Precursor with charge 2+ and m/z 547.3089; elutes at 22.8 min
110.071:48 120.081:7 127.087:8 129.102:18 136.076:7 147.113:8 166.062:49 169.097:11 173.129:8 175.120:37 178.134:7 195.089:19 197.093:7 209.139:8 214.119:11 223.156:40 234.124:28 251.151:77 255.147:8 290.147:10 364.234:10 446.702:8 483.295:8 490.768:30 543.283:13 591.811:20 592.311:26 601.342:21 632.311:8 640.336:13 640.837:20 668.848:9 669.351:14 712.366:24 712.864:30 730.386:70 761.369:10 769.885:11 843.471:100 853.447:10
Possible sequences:
#1 IHIEALQNR, 99%
Modifications: none | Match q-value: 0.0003 | Order not fixed by the main ion series: A5-N8
Identified fragments:
- y(7), 843.471
- b(2), 251.151
- y(6), 730.386
- imm(H), 110.071
- a(2), 223.156
- y(1), 175.120
- y(8)++, 490.768
- y(5), 601.342
- b(3), 364.234

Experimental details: Proteins were proteolysed with trypsin. Fragmentation | HCD.